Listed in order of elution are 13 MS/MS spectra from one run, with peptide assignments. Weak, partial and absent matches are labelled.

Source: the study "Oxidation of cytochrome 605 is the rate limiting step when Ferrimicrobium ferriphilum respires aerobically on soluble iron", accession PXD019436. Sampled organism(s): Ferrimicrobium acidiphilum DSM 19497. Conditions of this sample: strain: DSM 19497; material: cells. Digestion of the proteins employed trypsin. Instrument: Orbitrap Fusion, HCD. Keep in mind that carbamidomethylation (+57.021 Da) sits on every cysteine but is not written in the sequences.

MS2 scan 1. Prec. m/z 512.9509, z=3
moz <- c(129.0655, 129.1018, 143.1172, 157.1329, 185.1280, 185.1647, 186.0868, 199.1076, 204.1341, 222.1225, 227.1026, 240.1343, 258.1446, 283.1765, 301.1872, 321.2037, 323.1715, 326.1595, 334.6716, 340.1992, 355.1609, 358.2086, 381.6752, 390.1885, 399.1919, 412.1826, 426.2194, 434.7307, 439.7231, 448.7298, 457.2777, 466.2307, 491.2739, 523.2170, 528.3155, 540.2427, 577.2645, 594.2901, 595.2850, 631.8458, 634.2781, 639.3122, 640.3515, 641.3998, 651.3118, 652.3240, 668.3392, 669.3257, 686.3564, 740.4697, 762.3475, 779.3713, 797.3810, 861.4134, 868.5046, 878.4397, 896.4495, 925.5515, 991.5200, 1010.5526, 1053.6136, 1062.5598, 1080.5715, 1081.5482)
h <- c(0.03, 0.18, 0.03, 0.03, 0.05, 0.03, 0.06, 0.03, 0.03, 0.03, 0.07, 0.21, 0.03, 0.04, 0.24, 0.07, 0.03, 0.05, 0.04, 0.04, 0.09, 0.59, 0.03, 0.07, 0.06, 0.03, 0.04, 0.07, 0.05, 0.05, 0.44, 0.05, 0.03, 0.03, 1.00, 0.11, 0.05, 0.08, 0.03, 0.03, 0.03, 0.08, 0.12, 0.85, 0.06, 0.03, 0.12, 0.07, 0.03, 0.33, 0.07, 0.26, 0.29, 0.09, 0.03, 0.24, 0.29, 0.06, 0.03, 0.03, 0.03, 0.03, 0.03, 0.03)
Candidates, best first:
  EKPQ(+0.98)QGQVLAVGPGK - 90%
Chemical formula: C67H113N19O22 | Theoretical neutral mass: 1535.8308 Da | Share of listed intensity explained: 88%
Matched peaks:
y1-H2O 129.1018
internal-LA-CO 157.1329
internal-LA 185.1280
internal-QG 186.0868
internal-PQ(+0.98)-CO 199.1076
y2 204.1341
internal-PQ(+0.98) 227.1026
b2-H2O 240.1343
b2 258.1446
y3-H2O 283.1765
y3 301.1872
y7++ 321.2037
b6-H2O++ 326.1595
y4-H2O 340.1992
internal-PQ(+0.98)Q 355.1609
y4 358.2086
b7-H2O++ 390.1885
b7++ 399.1919
internal-PQ(+0.98)QG 412.1826
b8-H2O++ 439.7231
b8++ 448.7298
y5 457.2777
b4-H2O 466.2307
y6 528.3155
internal-PQ(+0.98)QGQ 540.2427
b5-H2O 594.2901
y13-NH3++ 631.8458
internal-PQ(+0.98)QGQV 639.3122
y13++ 640.3515
y7 641.3998
b6-H2O 651.3118
b6 669.3257
y8 740.4697
b7-H2O 779.3713
b7 797.3810
b8-H2O 878.4397
b8 896.4495
y10 925.5515
b9-H2O 991.5200
y11 1053.6136
b10-H2O 1062.5598
b10 1080.5715

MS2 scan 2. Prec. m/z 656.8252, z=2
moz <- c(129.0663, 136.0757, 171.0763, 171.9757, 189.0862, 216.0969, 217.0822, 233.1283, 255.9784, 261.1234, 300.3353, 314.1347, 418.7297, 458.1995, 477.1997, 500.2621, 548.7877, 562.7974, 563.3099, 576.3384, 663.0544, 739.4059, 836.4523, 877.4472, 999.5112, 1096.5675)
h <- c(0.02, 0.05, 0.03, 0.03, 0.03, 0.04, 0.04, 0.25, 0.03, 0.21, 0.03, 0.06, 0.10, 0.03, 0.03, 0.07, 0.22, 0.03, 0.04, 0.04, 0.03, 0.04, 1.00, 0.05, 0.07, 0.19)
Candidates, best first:
  TN(+0.98)PYPYSVTAAK - 90%
Chemical formula: C60H89N13O20 | Theoretical neutral mass: 1311.6347 Da | Share of listed intensity explained: 87%
Matched peaks:
imm(Y) 136.0757
a2 189.0862
b2 217.0822
internal-PY-CO 233.1283
internal-PY 261.1234
b3 314.1347
y8++ 418.7297
b4 477.1997
y9++ 500.2621
y10++ 548.7877
y6 576.3384
y7 739.4059
y8 836.4523
y9 999.5112
y10 1096.5675

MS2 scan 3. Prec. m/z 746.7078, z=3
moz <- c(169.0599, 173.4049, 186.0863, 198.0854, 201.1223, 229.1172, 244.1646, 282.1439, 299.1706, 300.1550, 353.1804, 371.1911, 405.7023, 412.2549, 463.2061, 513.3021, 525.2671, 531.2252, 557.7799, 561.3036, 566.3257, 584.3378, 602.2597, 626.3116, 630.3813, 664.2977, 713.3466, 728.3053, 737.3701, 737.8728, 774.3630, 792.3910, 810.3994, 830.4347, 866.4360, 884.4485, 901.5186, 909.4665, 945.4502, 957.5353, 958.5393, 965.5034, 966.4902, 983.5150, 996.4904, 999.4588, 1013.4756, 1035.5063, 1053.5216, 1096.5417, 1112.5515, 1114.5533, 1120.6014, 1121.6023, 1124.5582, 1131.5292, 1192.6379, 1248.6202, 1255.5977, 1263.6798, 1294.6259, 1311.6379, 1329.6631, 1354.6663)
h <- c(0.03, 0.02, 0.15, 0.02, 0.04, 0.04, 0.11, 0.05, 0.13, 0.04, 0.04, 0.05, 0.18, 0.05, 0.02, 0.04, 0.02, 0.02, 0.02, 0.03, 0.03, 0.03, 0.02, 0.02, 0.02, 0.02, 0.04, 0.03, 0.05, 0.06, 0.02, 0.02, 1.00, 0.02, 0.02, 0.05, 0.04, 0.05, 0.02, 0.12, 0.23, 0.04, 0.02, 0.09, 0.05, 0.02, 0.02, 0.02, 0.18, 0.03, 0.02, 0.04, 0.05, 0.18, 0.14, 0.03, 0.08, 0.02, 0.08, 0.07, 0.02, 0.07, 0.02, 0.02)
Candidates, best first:
  GQILTAN(+0.98)GQVMAGSVPSTSQYK - 85%
  GQILTANGQ(+0.98)VMAGSVPSTSQYK - 15%
The peaks do not settle the modification site.
Chemical formula: C95H156N26O34S | Theoretical neutral mass: 2237.0998 Da | Share of listed intensity explained: 64%
Matched peaks (top candidate):
b2-NH3 169.0599
b2 186.0863
b3-NH3 282.1439
b3 299.1706
internal-SVPS 371.1911
y7++ 405.7023
b4 412.2549
b5 513.3021
y4 525.2671
b6-H2O 566.3257
b6 584.3378
y5 626.3116
internal-PSTSQY 664.2977
y6 713.3466
y7-H2O 792.3910
y7 810.3994
b9-H2O 866.4360
b9 884.4485
y8 909.4665
b10-H2O 965.5034
b10-NH3 966.4902
b10 983.5150
y9 996.4904
y10-H2O 1035.5063
y10 1053.5216
b11-H2O 1096.5417
b11 1114.5533
y11 1124.5582
y12 1255.5977
b14-H2O 1311.6379
y13 1354.6663

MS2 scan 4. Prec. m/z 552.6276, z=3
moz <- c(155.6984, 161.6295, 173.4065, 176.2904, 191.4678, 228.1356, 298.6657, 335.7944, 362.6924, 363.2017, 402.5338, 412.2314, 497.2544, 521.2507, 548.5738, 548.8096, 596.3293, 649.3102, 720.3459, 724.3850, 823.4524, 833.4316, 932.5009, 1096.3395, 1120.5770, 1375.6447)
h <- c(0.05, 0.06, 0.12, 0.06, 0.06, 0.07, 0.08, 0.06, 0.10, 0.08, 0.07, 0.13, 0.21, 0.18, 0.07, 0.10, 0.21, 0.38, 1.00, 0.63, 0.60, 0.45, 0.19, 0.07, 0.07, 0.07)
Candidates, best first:
  HM(+15.99)LVVQVIAQQW(+31.99)R - 85%
Chemical formula: C73H118N22O20S | Theoretical neutral mass: 1654.8613 Da | Share of listed intensity explained: 82%
Matched peaks:
internal-VQ 228.1356
b5++ 298.6657
b6++ 362.6924
b7++ 412.2314
b4 497.2544
y3 521.2507
b5 596.3293
y4 649.3102
y5 720.3459
b6 724.3850
b7 823.4524
y6 833.4316
y7 932.5009

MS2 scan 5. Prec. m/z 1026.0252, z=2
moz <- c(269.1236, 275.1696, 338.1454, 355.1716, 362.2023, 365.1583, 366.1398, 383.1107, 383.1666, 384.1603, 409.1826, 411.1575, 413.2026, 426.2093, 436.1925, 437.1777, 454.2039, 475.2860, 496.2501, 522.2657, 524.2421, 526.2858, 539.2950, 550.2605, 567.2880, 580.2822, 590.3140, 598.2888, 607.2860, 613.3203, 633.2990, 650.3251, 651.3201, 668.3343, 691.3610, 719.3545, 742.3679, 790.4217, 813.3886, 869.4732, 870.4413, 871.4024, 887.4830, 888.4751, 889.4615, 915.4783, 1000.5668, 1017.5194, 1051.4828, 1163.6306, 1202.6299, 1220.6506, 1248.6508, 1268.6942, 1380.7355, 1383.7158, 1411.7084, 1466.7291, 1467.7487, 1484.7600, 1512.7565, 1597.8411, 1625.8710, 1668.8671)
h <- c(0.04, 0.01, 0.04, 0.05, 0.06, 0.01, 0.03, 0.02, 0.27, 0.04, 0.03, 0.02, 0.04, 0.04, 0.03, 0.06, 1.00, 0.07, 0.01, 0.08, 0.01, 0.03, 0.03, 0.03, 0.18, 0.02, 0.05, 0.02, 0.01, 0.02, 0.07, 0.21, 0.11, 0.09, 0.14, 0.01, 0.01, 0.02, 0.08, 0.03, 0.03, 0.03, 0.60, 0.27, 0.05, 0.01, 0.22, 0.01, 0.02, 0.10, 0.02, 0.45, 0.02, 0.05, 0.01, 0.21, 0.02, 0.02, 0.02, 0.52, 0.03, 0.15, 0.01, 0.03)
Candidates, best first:
  (+26.02)-AGNNAITYGYLPVTDLSQK - 40%
Matched peaks:
b3 269.1236
y2 275.1696
a4 355.1716
y3 362.2023
b4-H2O 365.1583
b4-NH3 366.1398
b4 383.1666
internal-PVTD 413.2026
a5 426.2093
b5-H2O 436.1925
b5-NH3 437.1777
b5 454.2039
y4 475.2860
internal-PVTDL 526.2858
a6 539.2950
b6-NH3 550.2605
b6 567.2880
y5 590.3140
internal-PVTDLS 613.3203
b7-H2O 650.3251
b7 668.3343
y6 691.3610
y7 790.4217
b8-H2O 813.3886
y8-H2O 869.4732
y8 887.4830
y9 1000.5668
parent-NH3++ 1017.5194
b10 1051.4828
y10 1163.6306
y11-H2O 1202.6299
y11 1220.6506
y12 1383.7158
y13 1484.7600
y14 1597.8411
y15 1668.8671

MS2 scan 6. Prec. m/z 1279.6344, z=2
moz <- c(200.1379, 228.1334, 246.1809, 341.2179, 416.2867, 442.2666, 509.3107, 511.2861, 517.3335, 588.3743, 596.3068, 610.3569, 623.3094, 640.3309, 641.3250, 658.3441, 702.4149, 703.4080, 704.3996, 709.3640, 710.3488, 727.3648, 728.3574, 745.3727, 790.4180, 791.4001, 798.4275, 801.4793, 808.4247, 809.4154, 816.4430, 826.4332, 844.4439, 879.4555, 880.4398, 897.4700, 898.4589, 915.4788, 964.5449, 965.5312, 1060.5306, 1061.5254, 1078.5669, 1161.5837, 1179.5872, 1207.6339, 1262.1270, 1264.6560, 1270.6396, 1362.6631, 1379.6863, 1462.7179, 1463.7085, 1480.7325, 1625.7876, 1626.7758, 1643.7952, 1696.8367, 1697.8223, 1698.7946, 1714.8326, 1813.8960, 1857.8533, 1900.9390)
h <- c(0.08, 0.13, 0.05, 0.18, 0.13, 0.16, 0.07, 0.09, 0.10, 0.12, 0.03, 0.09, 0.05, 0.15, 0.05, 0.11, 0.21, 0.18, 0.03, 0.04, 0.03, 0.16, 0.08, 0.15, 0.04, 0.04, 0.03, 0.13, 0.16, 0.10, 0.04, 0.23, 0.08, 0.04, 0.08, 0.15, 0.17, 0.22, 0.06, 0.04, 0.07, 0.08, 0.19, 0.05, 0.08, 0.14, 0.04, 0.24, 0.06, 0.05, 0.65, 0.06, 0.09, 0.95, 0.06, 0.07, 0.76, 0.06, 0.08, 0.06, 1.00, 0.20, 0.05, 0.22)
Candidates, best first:
  NLLTSESVAYTN(+0.98)GQ(+0.98)NYVNATGLVK - 60%
  NLLTSESVAYTN(+0.98)GQN(+0.98)YVNATGLVK - 40%
The peaks do not settle the modification site.
Matched peaks (top candidate):
a2 200.1379
b2 228.1334
y2 246.1809
b3 341.2179
y4 416.2867
b4 442.2666
b5-H2O 511.2861
y5 517.3335
y6 588.3743
b6-H2O 640.3309
b6 658.3441
y7 702.4149
b7-H2O 727.3648
b7 745.3727
y8 801.4793
a8 816.4430
b8-H2O 826.4332
b8 844.4439
b9-H2O 897.4700
b9-NH3 898.4589
b9 915.4788
y9 964.5449
b10-H2O 1060.5306
b10-NH3 1061.5254
b11-H2O 1161.5837
b11 1179.5872
y11 1207.6339
y12 1264.6560
parent-H2O++ 1270.6396
y13-NH3 1362.6631
y13 1379.6863
y14-H2O 1462.7179
y14-NH3 1463.7085
y14 1480.7325
y15-H2O 1625.7876
y15-NH3 1626.7758
y15 1643.7952
y16-H2O 1696.8367
y16-NH3 1697.8223
y16 1714.8326
y17 1813.8960
y18 1900.9390

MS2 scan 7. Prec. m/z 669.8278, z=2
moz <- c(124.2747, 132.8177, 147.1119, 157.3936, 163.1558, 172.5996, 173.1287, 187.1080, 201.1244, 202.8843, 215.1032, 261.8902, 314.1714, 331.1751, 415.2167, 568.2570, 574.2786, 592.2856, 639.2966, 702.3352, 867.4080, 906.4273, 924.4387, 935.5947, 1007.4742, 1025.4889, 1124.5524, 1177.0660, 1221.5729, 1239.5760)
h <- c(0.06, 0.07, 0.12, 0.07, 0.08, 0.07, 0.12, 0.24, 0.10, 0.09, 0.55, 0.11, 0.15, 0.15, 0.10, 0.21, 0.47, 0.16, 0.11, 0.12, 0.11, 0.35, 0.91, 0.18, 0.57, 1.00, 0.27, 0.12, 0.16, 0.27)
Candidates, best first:
  VDVTGFQWGW(+15.99)K - 50%
  VDVTGFQW(+15.99)GWK - 25%
The peaks do not settle the modification site.
Matched peaks (top candidate):
y1 147.1119
internal-VT-CO 173.1287
a2 187.1080
internal-VT 201.1244
b2 215.1032
b3 314.1714
y2-H2O 331.1751
b4 415.2167
y4-H2O 574.2786
y4 592.2856
y6 867.4080
y7 924.4387
y8-H2O 1007.4742
y8 1025.4889
y9 1124.5524
y10-H2O 1221.5729
y10 1239.5760

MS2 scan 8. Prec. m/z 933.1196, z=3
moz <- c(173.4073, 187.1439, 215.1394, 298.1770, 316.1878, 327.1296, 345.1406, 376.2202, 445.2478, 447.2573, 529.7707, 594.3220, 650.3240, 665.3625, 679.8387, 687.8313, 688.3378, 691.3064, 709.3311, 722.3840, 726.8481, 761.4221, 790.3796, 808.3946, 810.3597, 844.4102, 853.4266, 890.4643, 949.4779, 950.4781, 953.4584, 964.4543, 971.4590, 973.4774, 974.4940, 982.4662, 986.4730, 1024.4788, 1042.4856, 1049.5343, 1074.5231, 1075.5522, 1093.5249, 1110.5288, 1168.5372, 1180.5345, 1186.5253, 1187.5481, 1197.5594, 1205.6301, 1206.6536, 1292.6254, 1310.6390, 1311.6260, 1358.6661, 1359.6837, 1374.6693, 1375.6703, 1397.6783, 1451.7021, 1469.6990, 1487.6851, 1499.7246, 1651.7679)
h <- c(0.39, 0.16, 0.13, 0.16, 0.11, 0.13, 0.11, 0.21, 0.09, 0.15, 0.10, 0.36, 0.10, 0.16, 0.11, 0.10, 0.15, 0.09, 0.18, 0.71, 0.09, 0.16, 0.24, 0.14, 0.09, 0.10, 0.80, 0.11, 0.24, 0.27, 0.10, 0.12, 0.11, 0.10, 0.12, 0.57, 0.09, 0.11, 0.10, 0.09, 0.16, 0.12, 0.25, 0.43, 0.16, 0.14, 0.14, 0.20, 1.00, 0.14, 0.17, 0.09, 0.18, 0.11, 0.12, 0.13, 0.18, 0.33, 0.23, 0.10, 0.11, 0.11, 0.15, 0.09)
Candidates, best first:
  TLTFN(+0.98)MVYASGLTSLSQEMGAFASAAK - 95%
Chemical formula: C123H193N29O41S2 | Theoretical neutral mass: 2796.3350 Da | Share of listed intensity explained: 60%
Matched peaks:
a2 187.1439
b2 215.1394
b3-H2O 298.1770
b3 316.1878
internal-SQE-H2O 327.1296
internal-SQE 345.1406
y4 376.2202
b4-H2O 445.2478
y5 447.2573
y6 594.3220
y7 665.3625
b6-H2O 691.3064
b6 709.3311
y8 722.3840
b7-H2O 790.3796
b7 808.3946
y9 853.4266
y10-H2O 964.4543
b8 971.4590
y10 982.4662
y20-H2O++ 986.4730
b9-H2O 1024.4788
b9 1042.4856
y11 1110.5288
b11-H2O 1168.5372
y12-NH3 1180.5345
y12 1197.5594
y13-H2O 1292.6254
y13 1310.6390
y14 1397.6783
b14-H2O 1469.6990

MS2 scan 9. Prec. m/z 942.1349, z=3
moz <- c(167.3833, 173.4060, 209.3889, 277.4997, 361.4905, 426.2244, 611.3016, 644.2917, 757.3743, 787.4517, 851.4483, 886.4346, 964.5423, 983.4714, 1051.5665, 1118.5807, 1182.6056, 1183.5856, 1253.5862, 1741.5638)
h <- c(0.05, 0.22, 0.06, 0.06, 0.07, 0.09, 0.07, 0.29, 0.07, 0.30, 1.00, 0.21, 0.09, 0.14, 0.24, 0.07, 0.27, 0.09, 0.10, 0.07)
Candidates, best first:
  VDTEAQPELAQAFQ(+0.98)IMSIPTLM(+15.99)AFR - 55%
  VDTEAQPELAQ(+0.98)AFQIMSIPTLM(+15.99)AFR - 30%
Matched peaks (top candidate):
y7++ 426.2244
b6 644.2917
y7-CH4SO 787.4517
y7 851.4483
b9 983.4714
y9 1051.5665
y10 1182.6056

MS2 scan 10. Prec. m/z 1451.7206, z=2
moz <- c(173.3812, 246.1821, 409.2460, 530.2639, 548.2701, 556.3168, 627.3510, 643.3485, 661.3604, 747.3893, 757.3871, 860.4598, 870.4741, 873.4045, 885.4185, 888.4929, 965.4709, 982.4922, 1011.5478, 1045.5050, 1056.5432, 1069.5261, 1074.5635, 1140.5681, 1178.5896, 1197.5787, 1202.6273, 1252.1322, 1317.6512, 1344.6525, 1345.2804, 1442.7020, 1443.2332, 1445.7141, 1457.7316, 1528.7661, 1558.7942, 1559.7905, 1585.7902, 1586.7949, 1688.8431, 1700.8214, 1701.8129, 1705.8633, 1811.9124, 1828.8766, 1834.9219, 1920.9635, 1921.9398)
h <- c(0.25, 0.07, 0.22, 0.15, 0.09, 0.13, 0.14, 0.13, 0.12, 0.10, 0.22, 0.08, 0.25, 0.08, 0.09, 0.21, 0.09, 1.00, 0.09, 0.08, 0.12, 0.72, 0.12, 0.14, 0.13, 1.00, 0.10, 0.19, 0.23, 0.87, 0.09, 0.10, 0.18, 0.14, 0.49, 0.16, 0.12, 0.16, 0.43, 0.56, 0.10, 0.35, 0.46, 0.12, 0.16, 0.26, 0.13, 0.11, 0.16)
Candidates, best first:
  TLN(+0.98)AFLGGLWQDGALFGASPEEAFYVK - 90%
Chemical formula: C137H196N30O40 | Theoretical neutral mass: 2901.4225 Da | Share of listed intensity explained: 86%
Matched peaks:
y2 246.1821
y3 409.2460
b5-H2O 530.2639
b5 548.2701
y4 556.3168
y5 627.3510
b6-H2O 643.3485
b6 661.3604
b8-H2O 757.3871
b9-H2O 870.4741
b9 888.4929
y8-NH3 965.4709
y8 982.4922
b10-H2O 1056.5432
y9 1069.5261
b10 1074.5635
y10 1140.5681
y11 1197.5787
b11 1202.6273
b12 1317.6512
y12 1344.6525
parent-H2O++ 1442.7020
parent-NH3++ 1443.2332
b14 1445.7141
y13 1457.7316
y14 1528.7661
b15 1558.7942
b15 iso1 1559.7905
y15 1585.7902
y15 iso1 1586.7949
b16-NH3 1688.8431
y16 1700.8214
y16 iso1 1701.8129
b16 1705.8633
y17 1828.8766
b19 1920.9635

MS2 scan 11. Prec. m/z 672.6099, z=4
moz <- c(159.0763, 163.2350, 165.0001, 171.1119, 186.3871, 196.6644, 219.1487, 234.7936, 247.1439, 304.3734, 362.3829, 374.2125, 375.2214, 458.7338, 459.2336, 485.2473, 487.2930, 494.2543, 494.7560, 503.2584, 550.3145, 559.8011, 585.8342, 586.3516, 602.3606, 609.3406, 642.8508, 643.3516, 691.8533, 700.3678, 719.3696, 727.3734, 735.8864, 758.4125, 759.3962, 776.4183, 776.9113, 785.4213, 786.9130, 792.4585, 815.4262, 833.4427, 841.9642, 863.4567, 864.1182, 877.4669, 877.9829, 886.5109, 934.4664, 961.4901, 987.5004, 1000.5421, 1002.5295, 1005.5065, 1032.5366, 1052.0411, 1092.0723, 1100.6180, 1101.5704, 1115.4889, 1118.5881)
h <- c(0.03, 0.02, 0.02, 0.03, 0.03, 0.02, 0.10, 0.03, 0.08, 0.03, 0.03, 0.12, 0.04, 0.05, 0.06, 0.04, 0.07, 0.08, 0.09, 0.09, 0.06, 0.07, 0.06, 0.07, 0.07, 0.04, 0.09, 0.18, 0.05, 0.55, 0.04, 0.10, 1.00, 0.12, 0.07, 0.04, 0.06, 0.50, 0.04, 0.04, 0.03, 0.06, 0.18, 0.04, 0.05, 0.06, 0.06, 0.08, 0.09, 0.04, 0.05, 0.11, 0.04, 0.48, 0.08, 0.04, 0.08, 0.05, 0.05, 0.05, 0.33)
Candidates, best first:
  VFMKPETTALVANN(+0.98)AVNKGDVLGAAR - 55%
  VFMKPETTALVAN(+0.98)NAVNKGDVLGAAR - 40%
The peaks do not settle the modification site.
Matched peaks (top candidate):
internal-VA 171.1119
a2 219.1487
b2 247.1439
y4 374.2125
b8-H2O++ 458.7338
b8-NH3++ 459.2336
y5 487.2930
b9-H2O++ 494.2543
b9-H2O++ iso1 494.7560
b9++ 503.2584
y11++ 550.3145
b10++ 559.8011
y12++ 585.8342
b11++ 609.3406
y13++ 643.3516
y14-NH3++ 691.8533
y14++ 700.3678
y15-NH3++ 727.3734
y15++ 735.8864
y8 758.4125
b14++ 759.3962
y16-H2O++ 776.4183
y16-NH3++ 776.9113
y16++ 785.4213
y17-NH3++ 833.4427
y17++ 841.9642
y25+++ 863.4567
y18++ 877.4669
y9 886.5109
b8 934.4664
b9-H2O 987.5004
y10 1000.5421
b9 1005.5065
b21-H2O++ 1092.0723
b10-NH3 1101.5704
b10 1118.5881

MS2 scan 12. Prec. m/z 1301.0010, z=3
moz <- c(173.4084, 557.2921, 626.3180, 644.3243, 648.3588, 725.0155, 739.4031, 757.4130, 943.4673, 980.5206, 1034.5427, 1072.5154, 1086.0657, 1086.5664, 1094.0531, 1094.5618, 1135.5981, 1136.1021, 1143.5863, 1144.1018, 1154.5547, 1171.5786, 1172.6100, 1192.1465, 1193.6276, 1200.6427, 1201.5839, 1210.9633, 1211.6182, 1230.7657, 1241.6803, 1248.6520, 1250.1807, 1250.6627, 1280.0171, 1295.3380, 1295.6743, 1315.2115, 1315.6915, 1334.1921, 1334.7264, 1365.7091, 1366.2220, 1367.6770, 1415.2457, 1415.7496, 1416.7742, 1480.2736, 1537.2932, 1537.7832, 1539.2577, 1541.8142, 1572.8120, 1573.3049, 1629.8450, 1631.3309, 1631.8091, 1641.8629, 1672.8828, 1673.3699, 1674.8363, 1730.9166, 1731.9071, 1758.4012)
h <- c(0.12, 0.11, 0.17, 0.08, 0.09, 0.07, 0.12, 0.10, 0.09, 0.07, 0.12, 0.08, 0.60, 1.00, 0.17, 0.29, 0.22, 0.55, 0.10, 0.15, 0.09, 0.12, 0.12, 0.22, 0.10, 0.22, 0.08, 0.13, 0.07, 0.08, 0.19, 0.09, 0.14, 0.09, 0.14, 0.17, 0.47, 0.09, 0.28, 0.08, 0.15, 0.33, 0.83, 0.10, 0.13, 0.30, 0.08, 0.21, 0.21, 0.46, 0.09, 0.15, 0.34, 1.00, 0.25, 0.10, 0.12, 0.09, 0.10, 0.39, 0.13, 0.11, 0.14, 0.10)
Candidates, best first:
  TGIN(+0.98)GLSIADEVTM(+15.99)VIVPDLVTAATRPDGTIDLAMWK - 75%
Matched peaks:
b6 557.2921
b7-H2O 626.3180
b7 644.3243
y5 648.3588
b8-H2O 739.4031
b8 757.4130
b10 943.4673
y9 1034.5427
b11 1072.5154
y20++ 1086.0657
y20++ iso1 1086.5664
y21++ 1135.5981
y21++ iso1 1136.1021
b12-NH3 1154.5547
b12 1171.5786
y22++ 1192.1465
y23++ 1241.6803
parent-NH3+++ 1295.3380
parent-NH3+++ iso1 1295.6743
y24++ 1315.2115
y25++ 1365.7091
y25++ iso1 1366.2220
y26++ 1415.2457
y26++ iso1 1415.7496
y28++ 1537.2932
y28++ iso1 1537.7832
y29++ 1572.8120
y29++ iso1 1573.3049
b16 1631.8091
y31++ 1672.8828
b33-H2O++ 1674.8363
b17 1730.9166
b17 iso1 1731.9071

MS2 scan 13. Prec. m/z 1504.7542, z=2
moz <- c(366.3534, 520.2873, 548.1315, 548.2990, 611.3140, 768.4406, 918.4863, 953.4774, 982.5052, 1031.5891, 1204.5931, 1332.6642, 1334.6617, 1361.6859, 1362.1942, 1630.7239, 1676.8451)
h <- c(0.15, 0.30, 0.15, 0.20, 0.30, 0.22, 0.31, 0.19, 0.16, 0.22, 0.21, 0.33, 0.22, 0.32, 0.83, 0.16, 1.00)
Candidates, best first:
  ATNPGAVLEFGFQPNDTAFLGQ(+0.98)LQSSGIK - 30%
  ATNPGAVLEFGFQPNDTAFLGQLQ(+0.98)SSGIK - 25%
The peaks do not settle the modification site.
Matched peaks (top candidate):
b7 611.3140
y9 918.4863
b10-H2O 982.5052
b12 1204.5931
b13 1332.6642
y26++ 1361.6859
y26++ iso1 1362.1942
y16 1676.8451